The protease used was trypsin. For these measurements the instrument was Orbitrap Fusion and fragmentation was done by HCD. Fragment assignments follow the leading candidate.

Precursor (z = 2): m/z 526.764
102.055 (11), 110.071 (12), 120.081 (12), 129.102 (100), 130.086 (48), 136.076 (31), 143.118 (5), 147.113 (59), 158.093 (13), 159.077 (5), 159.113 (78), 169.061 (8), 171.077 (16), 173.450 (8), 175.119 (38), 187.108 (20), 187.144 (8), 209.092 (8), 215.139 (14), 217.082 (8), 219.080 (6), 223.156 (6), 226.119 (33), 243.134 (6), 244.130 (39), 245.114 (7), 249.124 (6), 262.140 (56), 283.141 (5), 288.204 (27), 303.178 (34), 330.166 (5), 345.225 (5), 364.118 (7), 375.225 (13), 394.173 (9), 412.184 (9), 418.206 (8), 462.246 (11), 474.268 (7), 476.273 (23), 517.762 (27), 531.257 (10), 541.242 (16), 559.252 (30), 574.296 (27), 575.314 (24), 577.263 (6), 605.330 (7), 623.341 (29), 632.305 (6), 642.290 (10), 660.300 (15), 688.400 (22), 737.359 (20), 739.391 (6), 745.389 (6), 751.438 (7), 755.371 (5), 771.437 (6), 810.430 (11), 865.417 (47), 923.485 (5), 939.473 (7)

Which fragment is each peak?
147.11 y1 +K, 262.14 y2 +D, 375.23 y3 +L, 476.27 y4 +T, 623.34 y5 +F, 751.44 y6 +K, 923.49 y8 +GD, 462.25 y8^2, 577.26 b5, 129.10 y1-H2O, 130.09 y1-NH3, 244.13 y2-H2O, 245.11 y2-NH3, 605.33 y5-H2O, 169.06 b2-H2O, 412.18 b4-H2O, 559.25 b5-H2O, 660.30 b6-H2O, 102.06 a1, 159.08 a2, 517.76 precursor-H2O^2, 330.17 int. TLD, 120.08 imm. F

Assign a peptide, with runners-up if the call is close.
{"EGDKFTLDK": "90%"}

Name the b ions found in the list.
b5.

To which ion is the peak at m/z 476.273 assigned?
That peak, m/z 476.273, is y4: the last 4 residues (TLDK), charge 1+.

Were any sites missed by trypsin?
Total missed: 1 (after K4).